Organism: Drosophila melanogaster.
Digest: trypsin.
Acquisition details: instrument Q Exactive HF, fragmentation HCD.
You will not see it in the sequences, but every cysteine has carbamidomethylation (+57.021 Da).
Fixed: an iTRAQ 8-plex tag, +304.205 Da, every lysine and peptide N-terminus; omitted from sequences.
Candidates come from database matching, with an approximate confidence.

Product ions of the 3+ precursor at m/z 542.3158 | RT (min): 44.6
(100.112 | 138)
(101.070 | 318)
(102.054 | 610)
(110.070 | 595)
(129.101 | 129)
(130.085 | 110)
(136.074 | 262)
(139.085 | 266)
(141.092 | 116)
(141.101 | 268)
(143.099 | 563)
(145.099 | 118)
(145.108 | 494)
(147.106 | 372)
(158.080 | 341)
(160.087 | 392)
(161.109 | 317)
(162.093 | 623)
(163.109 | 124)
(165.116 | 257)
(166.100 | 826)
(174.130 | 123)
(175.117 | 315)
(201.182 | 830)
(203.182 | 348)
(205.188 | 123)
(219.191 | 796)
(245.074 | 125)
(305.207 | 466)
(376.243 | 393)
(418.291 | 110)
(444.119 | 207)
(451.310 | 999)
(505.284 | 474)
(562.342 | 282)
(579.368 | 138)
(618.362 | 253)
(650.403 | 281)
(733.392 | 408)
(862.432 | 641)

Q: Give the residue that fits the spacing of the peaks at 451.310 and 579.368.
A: Observed 128.058, residue mass 128.059, matched to glutamine (Q).

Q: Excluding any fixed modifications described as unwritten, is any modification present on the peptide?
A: Nope.

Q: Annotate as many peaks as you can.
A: y1 +K (451.310) | y2 +Q (579.368) | y3 +A (650.403) | b1 +A (376.243) | b2 +E (505.284) | b3 +L (618.362) | b4 +D (733.392) | b5 +E (862.432) | y2-NH3 (562.342) | Imm-Q (101.070) | Imm-E (102.054) | whole tag (305.207)

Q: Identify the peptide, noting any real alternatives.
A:
1. AELDELAQK - 0.99

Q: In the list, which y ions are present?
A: y1, y2 and y3.